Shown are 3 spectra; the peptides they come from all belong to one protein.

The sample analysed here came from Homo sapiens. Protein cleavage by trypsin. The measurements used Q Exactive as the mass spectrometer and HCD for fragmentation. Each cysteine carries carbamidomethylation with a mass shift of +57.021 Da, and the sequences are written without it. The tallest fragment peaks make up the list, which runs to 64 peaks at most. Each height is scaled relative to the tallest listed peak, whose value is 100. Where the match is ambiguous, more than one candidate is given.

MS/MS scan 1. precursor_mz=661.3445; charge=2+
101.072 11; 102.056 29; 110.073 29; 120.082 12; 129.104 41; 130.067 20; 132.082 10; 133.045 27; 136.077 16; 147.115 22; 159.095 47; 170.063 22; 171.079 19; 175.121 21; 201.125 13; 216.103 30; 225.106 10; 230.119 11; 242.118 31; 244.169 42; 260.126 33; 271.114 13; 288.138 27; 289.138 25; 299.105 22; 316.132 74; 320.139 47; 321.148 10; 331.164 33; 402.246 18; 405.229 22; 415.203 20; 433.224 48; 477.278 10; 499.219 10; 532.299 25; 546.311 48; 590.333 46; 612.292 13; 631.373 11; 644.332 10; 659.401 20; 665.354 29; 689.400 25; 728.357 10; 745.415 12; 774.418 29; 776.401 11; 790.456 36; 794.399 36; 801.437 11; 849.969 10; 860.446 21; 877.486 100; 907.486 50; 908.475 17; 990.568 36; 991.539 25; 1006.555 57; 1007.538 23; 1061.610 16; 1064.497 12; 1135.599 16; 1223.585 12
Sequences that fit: {"WEVLESTTQTK": "very high"}
Peak labels: 101.072 = immonium Q, 102.056 = immonium E, 129.104 = y1-H2O, 147.115 = y1, 159.095 = a1, 288.138 = a2, 316.132 = b2, 331.164 = int TTQ, 415.203 = b3, 477.278 = y4, 665.354 = y6, 794.399 = y7, 907.486 = y8, 1006.555 = y9, 1135.599 = y10

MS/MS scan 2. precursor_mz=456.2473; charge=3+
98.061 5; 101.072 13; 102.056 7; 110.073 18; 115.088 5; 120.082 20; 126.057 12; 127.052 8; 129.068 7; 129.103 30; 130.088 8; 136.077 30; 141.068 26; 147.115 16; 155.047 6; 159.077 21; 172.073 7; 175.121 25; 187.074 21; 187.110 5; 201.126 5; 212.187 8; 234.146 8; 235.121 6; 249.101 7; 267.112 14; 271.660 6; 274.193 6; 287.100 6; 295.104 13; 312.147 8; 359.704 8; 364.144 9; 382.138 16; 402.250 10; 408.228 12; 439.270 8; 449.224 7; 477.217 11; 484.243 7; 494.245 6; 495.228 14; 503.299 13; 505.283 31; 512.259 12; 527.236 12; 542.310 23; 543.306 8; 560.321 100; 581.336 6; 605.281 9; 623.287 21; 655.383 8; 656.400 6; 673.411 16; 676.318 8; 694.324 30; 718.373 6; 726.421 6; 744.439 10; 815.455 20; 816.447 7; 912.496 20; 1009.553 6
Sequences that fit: {"EHDIQALGTQVR": "very high"}
Peak labels: 101.072 = immonium Q, 102.056 = a1, 110.073 = immonium H, 141.068 = int GT-H2O, 159.077 = int GT, 175.121 = y1, 249.101 = b2-H2O, 267.112 = b2, 271.660 = y5-H2O^2, 274.193 = y2, 312.147 = b5^2, 382.138 = b3, 402.250 = y3, 477.217 = b4-H2O, 494.245 = int HDIQ, 495.228 = b4, 503.299 = y4, 542.310 = y5-H2O, 560.321 = y5, 605.281 = b5-H2O, 623.287 = b5, 673.411 = y6, 676.318 = b6-H2O, 694.324 = b6, 744.439 = y7

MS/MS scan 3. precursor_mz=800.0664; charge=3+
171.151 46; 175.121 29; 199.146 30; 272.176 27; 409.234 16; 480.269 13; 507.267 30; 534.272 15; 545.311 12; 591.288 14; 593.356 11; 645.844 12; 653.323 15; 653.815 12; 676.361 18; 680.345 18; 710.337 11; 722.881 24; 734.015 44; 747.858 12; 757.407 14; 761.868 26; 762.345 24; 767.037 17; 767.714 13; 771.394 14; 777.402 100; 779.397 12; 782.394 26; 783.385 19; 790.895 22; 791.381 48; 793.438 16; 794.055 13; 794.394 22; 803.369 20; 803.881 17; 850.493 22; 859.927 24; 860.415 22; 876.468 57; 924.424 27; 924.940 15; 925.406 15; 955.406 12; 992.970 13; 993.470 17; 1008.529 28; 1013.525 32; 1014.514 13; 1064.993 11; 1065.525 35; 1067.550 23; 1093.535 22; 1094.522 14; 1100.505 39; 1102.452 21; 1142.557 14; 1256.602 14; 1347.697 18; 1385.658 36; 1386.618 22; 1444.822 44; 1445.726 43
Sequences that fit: {"VVAGSHELGQDYEHVTMLQER": "very high"}
Peak labels: 171.151 = a2, 175.121 = y1, 199.146 = b2, 507.267 = y8^2, 545.311 = y4, 653.323 = y10^2, 676.361 = y5, 680.345 = b7, 710.337 = y18^3, 734.015 = y19^3, 761.868 = b14^2, 767.037 = y20^3, 777.402 = y6, 793.438 = b8, 794.055 = prec-H2O^3, 794.394 = prec-NH3^3, 803.369 = y13^2, 859.927 = y14^2, 876.468 = y7, 924.424 = y15^2, 992.970 = y16^2, 993.470 = y16^2 isotope, 1013.525 = y8, 1064.993 = y18^2, 1093.535 = b11, 1100.505 = y19^2, 1142.557 = y9, 1256.602 = b12, 1385.658 = b13

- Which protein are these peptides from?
  Spectrin beta chain, non-erythrocytic 1 (SPTBN1, Q01082).